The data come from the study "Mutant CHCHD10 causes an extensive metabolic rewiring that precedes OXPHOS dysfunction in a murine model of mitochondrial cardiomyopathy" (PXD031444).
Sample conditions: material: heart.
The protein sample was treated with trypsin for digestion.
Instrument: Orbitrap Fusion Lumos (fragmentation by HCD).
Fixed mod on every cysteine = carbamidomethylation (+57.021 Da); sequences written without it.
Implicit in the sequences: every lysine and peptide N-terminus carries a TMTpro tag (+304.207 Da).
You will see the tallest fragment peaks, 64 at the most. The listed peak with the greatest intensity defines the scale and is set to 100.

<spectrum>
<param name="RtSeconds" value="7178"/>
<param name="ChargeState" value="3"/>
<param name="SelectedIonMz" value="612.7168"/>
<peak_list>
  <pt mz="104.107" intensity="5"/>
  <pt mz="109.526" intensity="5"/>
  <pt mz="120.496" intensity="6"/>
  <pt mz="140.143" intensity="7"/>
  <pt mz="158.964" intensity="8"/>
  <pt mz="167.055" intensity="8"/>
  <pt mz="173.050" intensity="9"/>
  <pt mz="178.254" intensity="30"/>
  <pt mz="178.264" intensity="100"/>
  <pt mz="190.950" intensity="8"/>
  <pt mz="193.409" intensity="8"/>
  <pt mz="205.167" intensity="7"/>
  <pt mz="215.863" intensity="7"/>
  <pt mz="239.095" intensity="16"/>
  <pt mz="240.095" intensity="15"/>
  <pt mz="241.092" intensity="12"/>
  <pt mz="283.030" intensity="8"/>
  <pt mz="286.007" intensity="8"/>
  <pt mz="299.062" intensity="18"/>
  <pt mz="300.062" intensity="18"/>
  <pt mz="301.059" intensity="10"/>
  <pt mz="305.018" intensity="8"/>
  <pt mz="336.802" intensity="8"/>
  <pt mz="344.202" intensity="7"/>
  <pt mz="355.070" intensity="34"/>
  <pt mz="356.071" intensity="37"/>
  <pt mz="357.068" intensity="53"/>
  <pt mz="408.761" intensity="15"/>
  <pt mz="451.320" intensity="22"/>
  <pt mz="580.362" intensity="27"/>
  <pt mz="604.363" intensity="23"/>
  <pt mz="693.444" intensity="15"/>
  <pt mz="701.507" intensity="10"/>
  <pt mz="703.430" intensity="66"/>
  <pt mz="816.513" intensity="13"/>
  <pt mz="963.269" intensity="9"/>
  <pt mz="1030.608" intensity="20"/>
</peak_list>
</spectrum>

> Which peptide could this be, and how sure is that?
{"ALDVIVDLLEK": 0.99}

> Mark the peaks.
[(451.320, "y1 +K"), (580.362, "y2 +E"), (693.444, "y3 +L"), (604.363, "b3 +ALD"), (703.430, "b4 +V"), (816.513, "b5 +I"), (1030.608, "b7 +VD")]

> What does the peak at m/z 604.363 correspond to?
m/z 604.363 represents b3, namely the first 3 residues (ALD), charge 1+.